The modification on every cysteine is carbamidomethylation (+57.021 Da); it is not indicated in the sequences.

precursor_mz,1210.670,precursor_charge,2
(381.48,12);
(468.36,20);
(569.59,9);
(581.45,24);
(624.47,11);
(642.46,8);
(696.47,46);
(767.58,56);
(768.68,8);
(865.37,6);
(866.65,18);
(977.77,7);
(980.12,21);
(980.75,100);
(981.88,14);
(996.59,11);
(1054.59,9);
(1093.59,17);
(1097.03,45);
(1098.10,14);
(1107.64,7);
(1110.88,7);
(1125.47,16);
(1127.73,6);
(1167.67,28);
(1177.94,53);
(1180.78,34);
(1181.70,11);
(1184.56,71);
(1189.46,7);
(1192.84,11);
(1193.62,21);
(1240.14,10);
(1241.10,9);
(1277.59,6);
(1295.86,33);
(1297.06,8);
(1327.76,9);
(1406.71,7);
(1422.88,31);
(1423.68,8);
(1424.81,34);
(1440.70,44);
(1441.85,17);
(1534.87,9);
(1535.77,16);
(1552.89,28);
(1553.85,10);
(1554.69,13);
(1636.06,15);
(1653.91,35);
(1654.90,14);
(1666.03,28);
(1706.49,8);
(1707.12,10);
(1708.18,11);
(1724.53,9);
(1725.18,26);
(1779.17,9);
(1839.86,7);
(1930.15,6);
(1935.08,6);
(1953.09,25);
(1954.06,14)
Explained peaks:
| m/z | ion |
|---|---|
| 381.48 | y3 |
| 468.36 | y4 |
| 581.45 | y5 |
| 696.47 | y6 |
| 767.58 | y7 |
| 866.65 | y8 |
| 980.75 | y9 |
| 1093.59 | y10 |
| 1180.78 | y11 |
| 1295.86 | y12 |
| 1424.81 | y13 |
| 1552.89 | y14 |
| 1666.03 | y15 |
| 1779.17 | y16 |
| 642.46 | b6 |
| 996.59 | b9 |
| 1125.47 | b10 |
| 1327.76 | b12 |
| 1440.70 | b13 |
| 1554.69 | b14 |
| 1653.91 | b15 |
| 1725.18 | b16 |
| 1839.86 | b17 |
| 1953.09 | b18 |
| 1277.59 | y12-H2O |
| 1406.71 | y13-H2O |
| 1534.87 | y14-H2O |
| 1535.77 | y14-NH3 |
| 624.47 | b6-H2O |
| 1107.64 | b10-H2O |
| 1422.88 | b13-H2O |
| 1636.06 | b15-H2O |
| 1707.12 | b16-H2O |
| 1935.08 | b18-H2O |
| 768.68 | y7+i |
| 981.88 | y9+i |
| 1181.70 | y11+i |
| 1297.06 | y12+i |
| 1441.85 | b13+i |
| 1553.85 | y14+i |
| 1654.90 | b15+i |
| 1708.18 | b16-H2O+i |
| 1954.06 | b18+i |
First choice: IISLSQLLQEDSLNVADLSSLR(+6.02)
Reliability: 99%
Theoretical neutral mass: 2419.3265 Da
Matched intensity: 71%
Cleavages seen: 14 of 21
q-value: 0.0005
Source protein: Proteasome activator complex subunit 2 (Psme2, P97372)
Protein positions: 40-61
Organism: Mus musculus
Order not fixed by the main ion series: I1-Q6, S20-R22

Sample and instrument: Derived from Mus musculus. The sample: strain: TtT/GF; material: cultured cells; silac mix: vehicle (light) and TGFβ (heavy); fraction: fraction 2. Proteins were proteolysed with trypsin. Measured on LTQ Orbitrap. Fragment m/z values are accurate only to about 0.5.